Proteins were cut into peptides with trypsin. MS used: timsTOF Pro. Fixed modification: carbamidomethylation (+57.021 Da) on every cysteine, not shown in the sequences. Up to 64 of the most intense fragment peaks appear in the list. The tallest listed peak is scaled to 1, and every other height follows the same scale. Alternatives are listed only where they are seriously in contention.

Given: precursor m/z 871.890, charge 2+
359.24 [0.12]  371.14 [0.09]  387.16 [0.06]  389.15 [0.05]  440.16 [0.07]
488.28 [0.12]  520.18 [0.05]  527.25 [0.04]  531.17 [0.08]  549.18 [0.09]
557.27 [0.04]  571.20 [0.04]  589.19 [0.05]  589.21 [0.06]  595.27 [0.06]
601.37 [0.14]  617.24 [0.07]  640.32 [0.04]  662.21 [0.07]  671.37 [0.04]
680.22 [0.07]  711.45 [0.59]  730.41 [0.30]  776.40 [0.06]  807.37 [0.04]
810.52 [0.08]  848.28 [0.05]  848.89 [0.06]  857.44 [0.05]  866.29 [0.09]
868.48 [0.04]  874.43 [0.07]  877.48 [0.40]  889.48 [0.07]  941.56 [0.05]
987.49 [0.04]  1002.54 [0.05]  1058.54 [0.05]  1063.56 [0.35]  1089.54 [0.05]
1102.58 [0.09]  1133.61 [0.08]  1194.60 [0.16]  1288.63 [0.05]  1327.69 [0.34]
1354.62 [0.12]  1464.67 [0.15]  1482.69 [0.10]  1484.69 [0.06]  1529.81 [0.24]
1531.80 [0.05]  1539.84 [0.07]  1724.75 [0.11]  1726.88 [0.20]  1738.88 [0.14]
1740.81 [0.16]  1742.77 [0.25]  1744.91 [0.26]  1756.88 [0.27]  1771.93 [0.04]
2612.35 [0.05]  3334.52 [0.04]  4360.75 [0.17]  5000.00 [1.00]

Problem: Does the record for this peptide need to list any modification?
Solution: The answer is no.

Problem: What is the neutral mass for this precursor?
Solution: Evaluating 2 × (m/z − 1.00728) gives 1741.765 Da.

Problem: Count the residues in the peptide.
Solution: 13 residues in total.

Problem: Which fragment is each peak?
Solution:
359.24: y3
371.14: b3-H2O
389.15: b3
488.28: y4
531.17: b4-H2O
549.18: b4
601.37: y5
662.21: b5-H2O
680.22: b5
730.41: y6
807.37: y12^2+
848.28: b6-H2O
866.29: b6
877.48: y7
1063.56: y8
1194.60: y9
1354.62: y10
1464.67: y11-H2O
1482.69: y11
1742.77: prec

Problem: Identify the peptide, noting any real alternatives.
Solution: EMQCMWFELEIAR
Match probability: 99%
Close rivals: nothing close

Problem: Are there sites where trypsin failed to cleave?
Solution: None were missed.

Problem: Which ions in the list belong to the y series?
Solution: y3, y4, y5, y6, y7, y8, y9, y10, y11 and y12.